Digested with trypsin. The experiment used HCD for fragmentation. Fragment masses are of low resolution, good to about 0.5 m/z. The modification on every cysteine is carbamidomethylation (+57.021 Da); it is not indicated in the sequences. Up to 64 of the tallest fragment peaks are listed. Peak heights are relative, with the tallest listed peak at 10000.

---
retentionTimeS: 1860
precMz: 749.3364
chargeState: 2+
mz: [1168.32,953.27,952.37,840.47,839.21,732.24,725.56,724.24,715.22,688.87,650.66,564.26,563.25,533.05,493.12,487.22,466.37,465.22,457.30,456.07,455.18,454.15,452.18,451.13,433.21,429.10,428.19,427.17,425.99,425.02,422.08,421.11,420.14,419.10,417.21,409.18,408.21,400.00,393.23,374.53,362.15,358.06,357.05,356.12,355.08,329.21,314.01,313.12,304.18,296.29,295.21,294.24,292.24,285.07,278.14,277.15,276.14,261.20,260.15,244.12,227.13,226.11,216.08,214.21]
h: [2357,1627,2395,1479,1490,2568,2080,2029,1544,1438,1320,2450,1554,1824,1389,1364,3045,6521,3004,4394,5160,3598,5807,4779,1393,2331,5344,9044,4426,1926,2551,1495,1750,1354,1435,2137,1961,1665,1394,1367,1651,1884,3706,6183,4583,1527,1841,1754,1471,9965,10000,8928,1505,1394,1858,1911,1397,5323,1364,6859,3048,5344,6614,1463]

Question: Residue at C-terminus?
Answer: K, that is, lysine.

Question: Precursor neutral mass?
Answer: 1496.658 Da, i.e. (m/z − 1.00728) × 2.

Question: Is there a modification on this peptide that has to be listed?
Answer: None to report.

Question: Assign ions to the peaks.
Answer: 261.20 -> y2 +NK, 408.21 -> y3 +F, 465.22 -> y4 +G, 564.26 -> y5 +V, 724.24 -> y6 +C, 839.21 -> y7 +D, 420.14 -> y7^2+, 952.37 -> y8 +L, 244.12 -> b2 +NE, 226.11 -> b2-H2O, 313.12 -> b3-H2O, 314.01 -> b3-NH3, 400.00 -> b4-H2O, 216.08 -> a2, 953.27 -> y8 M+1

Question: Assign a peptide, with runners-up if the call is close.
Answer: NESSQLDCVGFNK (confident, 99%)

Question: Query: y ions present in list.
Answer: y2, y3, y4, y5, y6, y7 and y8.

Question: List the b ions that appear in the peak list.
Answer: b2.

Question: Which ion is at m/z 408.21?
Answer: m/z 408.21 is y3: the last 3 residues (FNK), charge 1+.